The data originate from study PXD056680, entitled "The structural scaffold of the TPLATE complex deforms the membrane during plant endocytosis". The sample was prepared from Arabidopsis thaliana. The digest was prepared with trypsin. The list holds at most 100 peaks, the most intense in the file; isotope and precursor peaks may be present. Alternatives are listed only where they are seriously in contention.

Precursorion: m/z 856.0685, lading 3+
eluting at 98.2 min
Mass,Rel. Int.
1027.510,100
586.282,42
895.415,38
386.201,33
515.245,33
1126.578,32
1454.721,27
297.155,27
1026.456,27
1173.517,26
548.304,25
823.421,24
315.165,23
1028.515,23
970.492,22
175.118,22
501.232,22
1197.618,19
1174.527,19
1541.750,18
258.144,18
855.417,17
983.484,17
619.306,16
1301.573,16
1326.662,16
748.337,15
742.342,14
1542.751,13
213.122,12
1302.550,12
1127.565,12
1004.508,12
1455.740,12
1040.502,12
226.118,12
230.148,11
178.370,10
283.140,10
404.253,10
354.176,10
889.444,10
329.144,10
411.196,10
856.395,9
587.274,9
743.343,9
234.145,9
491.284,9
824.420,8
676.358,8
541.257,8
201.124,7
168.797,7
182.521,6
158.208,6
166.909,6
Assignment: [+57.0215]-KEADPSGIQGPQQFMFETEVDR - tentative, 60%; else KE[+57.0215]ADPSGIQGPQQFMFETEVDR - doubtful, 5%
Same sequence; the site is what is uncertain.
Explained peaks under the best match: 175.118 (y1+), 619.306 (y5+), 748.337 (y6+), 895.415 (y7+), 1026.456 (y8+), 1173.517 (y9+), 587.274 (y9++), 1301.573 (y10+), 315.165 (b2+), 386.201 (b3+), 501.232 (b4+), 742.342 (b7+), 983.484 (b9+), 1040.502 (b10+), 297.155 (b2-H2O+), 258.144 (internal SGI), 283.140 (internal QGP), 354.176 (internal PQQ), 411.196 (internal QGPQ), 743.343 (b7+ M+1), 1174.527 (y9+ M+1)